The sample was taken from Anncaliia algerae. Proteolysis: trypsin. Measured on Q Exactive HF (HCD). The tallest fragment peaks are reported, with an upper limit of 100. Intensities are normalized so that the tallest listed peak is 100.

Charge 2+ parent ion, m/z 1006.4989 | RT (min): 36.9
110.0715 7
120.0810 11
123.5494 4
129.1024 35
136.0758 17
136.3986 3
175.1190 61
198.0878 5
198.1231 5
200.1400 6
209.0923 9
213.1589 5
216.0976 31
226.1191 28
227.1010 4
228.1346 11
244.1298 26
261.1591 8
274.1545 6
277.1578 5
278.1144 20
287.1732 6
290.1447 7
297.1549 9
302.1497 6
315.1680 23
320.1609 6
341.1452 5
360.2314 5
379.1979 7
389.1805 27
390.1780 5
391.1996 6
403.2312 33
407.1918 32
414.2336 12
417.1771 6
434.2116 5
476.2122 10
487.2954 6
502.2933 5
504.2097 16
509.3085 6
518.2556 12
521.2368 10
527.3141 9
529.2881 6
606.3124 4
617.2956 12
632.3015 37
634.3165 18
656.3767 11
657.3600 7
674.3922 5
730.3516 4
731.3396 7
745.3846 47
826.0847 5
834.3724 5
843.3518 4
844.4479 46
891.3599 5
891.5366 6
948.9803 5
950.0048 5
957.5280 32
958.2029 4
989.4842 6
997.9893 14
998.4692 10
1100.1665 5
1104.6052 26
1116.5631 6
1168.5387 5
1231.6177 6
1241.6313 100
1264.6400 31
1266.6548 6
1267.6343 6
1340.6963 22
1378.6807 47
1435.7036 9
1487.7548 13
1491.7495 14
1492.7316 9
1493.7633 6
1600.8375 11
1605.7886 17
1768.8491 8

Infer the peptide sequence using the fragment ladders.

Neutral precursor mass: 2010.983 Da, from m/z 1006.4989 at charge 2+.

The y series is read from the C-terminus and starts from water plus a proton (19.018):
y1 175.1190: +156.1012 = R
y2 290.1447: +115.0257 = D
y3 403.2312: +113.0865 = L/I
y4 518.2556: +115.0244 = D
y5 632.3015: +114.0459 = N
y6 745.3846: +113.0831 = L/I
y7 844.4479: +99.0633 = V
y8 957.5280: +113.0801 = L/I
y9 1104.6052: +147.0772 = F
y10 1264.6400: +160.0348 = C(+57.02)
y11 1378.6807: +114.0407 = N
y12 1491.7495: +113.0688 = L/I
y13 1605.7886: +114.0391 = N
y14 1768.8491: +163.0605 = Y
Remainder from the last y ion to MH+: 243.14 = a gap (could be D + K, or R + S, in either order)

b series | from N-terminus | start H+ (1.007):
b2 244.1298: +243.1225 = a gap (could be D + K, or R + S, in either order)
b3 407.1918: +163.0620 = Y
b4 521.2368: +114.0450 = N
b5 634.3165: +113.0797 = L/I
b? 1168.5387: +534.2222 = a stretch that the mass alone does not identify

Result: (243.1225 Da)YNLNC[Carbamidomethyl]FLVLNDLDR, incomplete where a mass is shown. Mass does not tell L from I, so L stands for either.

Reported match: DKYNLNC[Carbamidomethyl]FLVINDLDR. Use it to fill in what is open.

The gap of 243.1225 is DK, calculated 243.122.
Peptide mass: 2010.983 Da (calculated).

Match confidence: firm
Interpreted peaks: 175.1190: y1, 1378.6807: y11, 745.3846: y6, 844.4479: y7, 632.3015: y5, 403.2312: y3, 957.5280: y8, 407.1918: b3, 1264.6400: y10, 226.1191: b2-H2O, 389.1805: b3-H2O, 1104.6052: y9, 244.1298: b2, 278.1144: internal-YN, 634.3165: b5, 1605.7886: y13, 136.0758: Imm-Y, 504.2097: b4-NH3, 997.9893: p-NH3++, 1491.7495: y12, 617.2956: b5-NH3, 518.2556: y4, 228.1346: internal-NL, 120.0810: Imm-F, 521.2368: b4, 1768.8491: y14, 261.1591: internal-FL, 290.1447: y2, 379.1979: a3, 731.3396: b6-NH3, 200.1400: internal-NL-CO, 1267.6343: b10, 391.1996: internal-YNL, 948.9803: y15++, 1168.5387: b9, 891.3599: b7-NH3, 213.1589: internal-LV, 730.3516: b6-H2O, 227.1010: b2-NH3